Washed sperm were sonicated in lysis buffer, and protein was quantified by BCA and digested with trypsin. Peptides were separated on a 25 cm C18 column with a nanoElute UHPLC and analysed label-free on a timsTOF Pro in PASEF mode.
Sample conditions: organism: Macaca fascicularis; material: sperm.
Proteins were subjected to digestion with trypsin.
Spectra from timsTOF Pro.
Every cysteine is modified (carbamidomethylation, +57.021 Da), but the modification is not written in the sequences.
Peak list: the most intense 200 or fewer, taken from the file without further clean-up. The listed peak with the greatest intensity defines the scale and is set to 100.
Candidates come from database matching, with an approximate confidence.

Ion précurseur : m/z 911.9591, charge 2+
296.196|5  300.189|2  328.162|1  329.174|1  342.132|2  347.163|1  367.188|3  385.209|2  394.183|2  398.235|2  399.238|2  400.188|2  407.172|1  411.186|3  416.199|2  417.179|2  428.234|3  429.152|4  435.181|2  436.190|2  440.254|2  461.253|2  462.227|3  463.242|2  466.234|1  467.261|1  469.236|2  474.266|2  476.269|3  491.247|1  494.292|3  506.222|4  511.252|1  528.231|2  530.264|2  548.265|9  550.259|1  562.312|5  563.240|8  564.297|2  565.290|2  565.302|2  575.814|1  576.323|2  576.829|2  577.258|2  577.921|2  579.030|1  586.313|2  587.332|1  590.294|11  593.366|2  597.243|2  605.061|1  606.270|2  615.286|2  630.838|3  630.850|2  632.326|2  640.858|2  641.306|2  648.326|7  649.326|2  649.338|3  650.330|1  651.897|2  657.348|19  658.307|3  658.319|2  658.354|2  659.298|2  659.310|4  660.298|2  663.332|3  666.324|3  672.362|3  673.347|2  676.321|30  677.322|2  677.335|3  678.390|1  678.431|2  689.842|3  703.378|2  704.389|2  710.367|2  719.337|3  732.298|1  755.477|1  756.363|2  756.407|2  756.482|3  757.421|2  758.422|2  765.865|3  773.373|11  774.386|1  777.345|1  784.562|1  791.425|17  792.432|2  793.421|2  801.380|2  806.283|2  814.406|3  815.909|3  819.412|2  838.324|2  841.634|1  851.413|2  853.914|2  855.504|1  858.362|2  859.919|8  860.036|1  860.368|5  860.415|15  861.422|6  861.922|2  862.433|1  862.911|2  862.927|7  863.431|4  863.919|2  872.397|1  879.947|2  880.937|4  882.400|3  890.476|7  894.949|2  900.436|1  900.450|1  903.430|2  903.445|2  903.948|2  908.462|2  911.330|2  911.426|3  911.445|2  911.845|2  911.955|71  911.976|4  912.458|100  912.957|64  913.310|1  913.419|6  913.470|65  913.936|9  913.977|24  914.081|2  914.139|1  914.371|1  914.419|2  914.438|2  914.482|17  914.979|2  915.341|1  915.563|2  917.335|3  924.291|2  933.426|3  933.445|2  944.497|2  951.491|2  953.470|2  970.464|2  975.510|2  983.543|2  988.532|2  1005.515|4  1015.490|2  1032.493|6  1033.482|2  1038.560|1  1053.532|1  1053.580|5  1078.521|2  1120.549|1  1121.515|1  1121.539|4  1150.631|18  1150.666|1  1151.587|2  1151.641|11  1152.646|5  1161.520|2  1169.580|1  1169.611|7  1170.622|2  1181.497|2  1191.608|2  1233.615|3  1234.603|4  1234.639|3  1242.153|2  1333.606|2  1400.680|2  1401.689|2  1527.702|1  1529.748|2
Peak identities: 562.312 = y_5 | 791.425 = y_7 +TQ | 890.476 = y_8 +V | 1005.515 = y_9 +D | 1120.549 = y_10 +D | 1233.615 = y_11 +L | 1527.702 = y_13 +MY | 296.196 = b_3 +VPV | 590.294 = b_5 +MY | 703.378 = b_6 +L | 933.445 = b_8 +DD | 1032.493 = b_9 +V | 672.362 = y_6-H2O | 673.347 = y_6-NH3 | 774.386 = y_7-NH3 | 689.842 = y_12-H2O++ | 853.914 = y_15-NH3++ | 903.445 = p-NH3++ | 911.955 = p++ | 792.432 = y_7 isotope | 903.948 = p-NH3++ isotope | 912.458 = p++ isotope | 912.957 = p++ 2nd isotope
Call: VPVMYLDDVTQSQSLK 0.90
Modifications: none
Molecular formula: C80H131N19O27S
Calculated mass: 1821.9183 Da
Explained intensity: 34%
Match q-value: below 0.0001
Neutral mass: 1821.904 Da
Stretches of unproven order: V1-V3, M4-Y5, T10-Q11, S12-K16